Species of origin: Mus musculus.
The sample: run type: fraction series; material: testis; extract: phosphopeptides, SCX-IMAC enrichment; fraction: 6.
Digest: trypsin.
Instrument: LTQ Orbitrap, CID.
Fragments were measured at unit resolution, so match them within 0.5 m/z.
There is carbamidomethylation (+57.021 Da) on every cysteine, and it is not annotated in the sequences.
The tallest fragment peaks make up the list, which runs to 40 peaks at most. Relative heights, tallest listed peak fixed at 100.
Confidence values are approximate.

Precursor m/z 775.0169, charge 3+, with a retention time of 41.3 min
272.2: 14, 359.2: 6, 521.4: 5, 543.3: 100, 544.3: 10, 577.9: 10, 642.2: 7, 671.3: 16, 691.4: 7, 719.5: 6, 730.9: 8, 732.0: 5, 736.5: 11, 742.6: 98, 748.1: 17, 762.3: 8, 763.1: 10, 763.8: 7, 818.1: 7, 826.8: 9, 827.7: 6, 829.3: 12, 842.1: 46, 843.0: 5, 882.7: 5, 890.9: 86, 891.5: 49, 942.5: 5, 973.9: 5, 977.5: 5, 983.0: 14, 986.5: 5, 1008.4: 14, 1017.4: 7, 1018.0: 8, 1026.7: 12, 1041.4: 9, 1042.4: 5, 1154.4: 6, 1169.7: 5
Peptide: RPPS(ph)PDVIVLSDS(ph)EQPSSPR
Chance of being right: 65%
Close rivals: RPPS(ph)PDVIVLS(ph)DSEQPSSPR, probability 35%
The fragments leave the site open.
Taxon: Mus musculus
Measured neutral mass: 2322.029 Da
Peak annotations, assuming the first:
543.3 y5
742.6 prec-H3PO4(3+)
890.9 b15(2+)
842.1 b15-H3PO4(2+)
748.1 y13(2+)
671.3 y6
983.0 b17(2+)
272.2 y2
1026.7 b18(2+) or y18-H2O(2+)
829.3 b7
577.9 b10(2+)
544.3 y5 M+1
1041.4 b9
826.8 b14(2+)
762.3 b13(2+)
1017.4 b18-H2O(2+)
691.4 y12(2+)
1154.4 b10
359.2 y3
986.5 y18-H3PO4(2+)
973.9 b17-H2O(2+)
977.5 b18-H3PO4(2+)
942.5 b8
521.4 b9(2+)
1042.4 b9 M+1